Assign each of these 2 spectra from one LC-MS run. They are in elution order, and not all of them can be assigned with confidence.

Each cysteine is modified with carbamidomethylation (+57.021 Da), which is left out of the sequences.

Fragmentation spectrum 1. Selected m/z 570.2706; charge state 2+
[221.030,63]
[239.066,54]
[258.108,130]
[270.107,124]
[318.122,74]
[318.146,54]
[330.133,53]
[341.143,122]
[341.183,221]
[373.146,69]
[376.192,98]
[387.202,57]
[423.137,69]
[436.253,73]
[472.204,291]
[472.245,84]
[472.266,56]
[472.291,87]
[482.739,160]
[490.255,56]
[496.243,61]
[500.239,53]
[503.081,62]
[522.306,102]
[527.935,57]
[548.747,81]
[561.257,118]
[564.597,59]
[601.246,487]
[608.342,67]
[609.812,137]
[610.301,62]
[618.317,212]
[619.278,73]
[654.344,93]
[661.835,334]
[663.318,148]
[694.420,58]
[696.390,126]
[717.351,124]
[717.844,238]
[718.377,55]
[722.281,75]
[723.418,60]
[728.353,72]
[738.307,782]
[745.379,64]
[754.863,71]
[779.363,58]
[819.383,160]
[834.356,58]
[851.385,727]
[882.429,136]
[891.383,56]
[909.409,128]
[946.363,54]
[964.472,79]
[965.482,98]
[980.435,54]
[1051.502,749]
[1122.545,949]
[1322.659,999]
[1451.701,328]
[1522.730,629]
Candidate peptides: unassigned
A peptide near this m/z would explain some peaks: ADAESLASLLHEHCR/3 at m/z 570.27, with 258.108 [b3]; 738.307 [y5]; 964.472 [y7]; 1122.545 [y9]; 1322.659 [y11]; 1451.701 [y12]

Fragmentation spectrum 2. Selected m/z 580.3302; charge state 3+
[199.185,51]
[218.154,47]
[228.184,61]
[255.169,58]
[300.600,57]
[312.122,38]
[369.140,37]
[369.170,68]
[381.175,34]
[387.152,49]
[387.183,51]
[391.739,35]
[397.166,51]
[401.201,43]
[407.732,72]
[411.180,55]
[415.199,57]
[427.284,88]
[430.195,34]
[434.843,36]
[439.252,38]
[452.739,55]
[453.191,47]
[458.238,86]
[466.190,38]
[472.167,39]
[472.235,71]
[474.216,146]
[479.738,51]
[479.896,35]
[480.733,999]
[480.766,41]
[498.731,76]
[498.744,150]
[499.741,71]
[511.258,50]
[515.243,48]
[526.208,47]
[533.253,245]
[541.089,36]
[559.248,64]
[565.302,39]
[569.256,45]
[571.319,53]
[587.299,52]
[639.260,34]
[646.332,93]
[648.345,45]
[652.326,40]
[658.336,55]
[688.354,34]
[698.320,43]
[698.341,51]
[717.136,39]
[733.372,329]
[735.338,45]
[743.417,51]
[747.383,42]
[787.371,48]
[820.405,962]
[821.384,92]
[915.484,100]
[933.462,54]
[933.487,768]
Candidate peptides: no peptide assigned

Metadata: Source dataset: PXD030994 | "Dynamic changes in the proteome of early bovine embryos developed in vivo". Sample species: Bos taurus. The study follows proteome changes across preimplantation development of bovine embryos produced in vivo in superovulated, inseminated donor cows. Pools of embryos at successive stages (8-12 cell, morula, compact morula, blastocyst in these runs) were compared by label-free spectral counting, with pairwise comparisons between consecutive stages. Experimental condition: strain: Holstein (donor dams); material: pooled embryos; setting: developed in vivo; time: 8-12 cell stage. The enzyme used for digestion was trypsin. The instrument was timsTOF Pro.